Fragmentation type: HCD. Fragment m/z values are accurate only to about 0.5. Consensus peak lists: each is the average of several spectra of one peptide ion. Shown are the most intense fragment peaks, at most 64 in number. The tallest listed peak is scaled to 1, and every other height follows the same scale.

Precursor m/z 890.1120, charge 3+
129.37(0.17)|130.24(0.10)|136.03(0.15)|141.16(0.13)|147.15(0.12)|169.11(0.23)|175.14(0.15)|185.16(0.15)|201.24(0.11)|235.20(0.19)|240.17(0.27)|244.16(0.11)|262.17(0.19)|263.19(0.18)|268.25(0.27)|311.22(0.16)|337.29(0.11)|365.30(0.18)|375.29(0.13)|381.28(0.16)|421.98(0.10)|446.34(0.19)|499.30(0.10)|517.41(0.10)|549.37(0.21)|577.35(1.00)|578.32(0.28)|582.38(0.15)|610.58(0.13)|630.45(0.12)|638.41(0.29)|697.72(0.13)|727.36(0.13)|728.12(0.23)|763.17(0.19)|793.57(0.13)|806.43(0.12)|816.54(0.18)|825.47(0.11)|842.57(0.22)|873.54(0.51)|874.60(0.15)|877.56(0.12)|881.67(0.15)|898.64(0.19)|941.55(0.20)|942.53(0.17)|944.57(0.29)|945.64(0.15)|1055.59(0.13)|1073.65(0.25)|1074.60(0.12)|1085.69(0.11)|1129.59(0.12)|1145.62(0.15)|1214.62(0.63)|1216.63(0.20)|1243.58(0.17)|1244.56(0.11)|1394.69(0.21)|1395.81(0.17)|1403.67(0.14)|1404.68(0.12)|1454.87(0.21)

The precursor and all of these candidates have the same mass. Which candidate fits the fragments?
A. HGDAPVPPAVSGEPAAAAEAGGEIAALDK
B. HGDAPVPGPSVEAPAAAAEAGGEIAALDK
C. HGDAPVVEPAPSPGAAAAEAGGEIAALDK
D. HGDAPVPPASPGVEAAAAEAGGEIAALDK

The answer is HGDAPVPPAVSGEPAAAAEAGGEIAALDK, option A. Ion types: b and y; matched: 23 for A, 20 for B, 15 for C and 19 for D.

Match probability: 99%
What each peak is: 147.15 is y1, 244.16 is y2-H2O, 262.17 is y2, 375.29 is y3, 381.28 is b4, 421.98 is b9^2, 446.34 is y4, 517.41 is y5, 549.37 is a6, 577.35 is b6, 578.32 is b6 M+1, 630.45 is y6, 727.36 is b16^2, 728.12 is y16^2, 763.17 is b17^2, 816.54 is y8, 842.57 is b9, 873.54 is y9, 874.60 is y9 M+1, 898.64 is b20^2, 941.55 is b10, 944.57 is y10, 945.64 is y10 M+1, 1055.59 is y11-H2O, 1073.65 is y11, 1074.60 is y11 M+1, 1085.69 is b12, 1214.62 is b13, 1454.87 is y16